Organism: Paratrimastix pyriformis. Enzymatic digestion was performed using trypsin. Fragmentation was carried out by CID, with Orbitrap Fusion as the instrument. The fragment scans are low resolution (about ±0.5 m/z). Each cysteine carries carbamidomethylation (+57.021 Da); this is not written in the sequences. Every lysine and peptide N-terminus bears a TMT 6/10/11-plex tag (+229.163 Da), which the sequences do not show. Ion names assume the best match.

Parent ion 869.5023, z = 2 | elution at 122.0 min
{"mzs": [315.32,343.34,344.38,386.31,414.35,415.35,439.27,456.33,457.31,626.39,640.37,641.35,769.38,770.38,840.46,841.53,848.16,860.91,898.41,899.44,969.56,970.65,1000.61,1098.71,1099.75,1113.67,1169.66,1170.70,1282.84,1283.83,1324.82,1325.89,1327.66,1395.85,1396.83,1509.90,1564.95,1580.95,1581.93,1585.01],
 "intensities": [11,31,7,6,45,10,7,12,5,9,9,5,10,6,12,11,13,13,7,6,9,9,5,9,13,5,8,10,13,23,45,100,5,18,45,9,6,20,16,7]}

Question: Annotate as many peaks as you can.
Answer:
1324.82  y(12)
414.35  b(2)
343.34  b(1)
1395.85  y(13)
1282.84  b(10)
840.46  y(8)
456.33  y(4)
315.32  a(1)
415.35  b(2) 13C
769.38  b(5)
1098.71  y(10)
640.37  b(4)
626.39  y(6)
969.56  y(9)
1169.66  b(9)
439.27  y(4)-NH3
898.41  b(6)
386.31  a(2)
641.35  b(4) 13C

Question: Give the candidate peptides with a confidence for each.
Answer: LAPEEETLGLPAIR
Chance of being right: 99%

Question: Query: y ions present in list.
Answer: y4, y6, y8, y9, y10, y12 and y13.

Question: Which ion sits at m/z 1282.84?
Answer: m/z 1282.84 is b(10): the first 10 residues (LAPEEETLGL), charge 1+.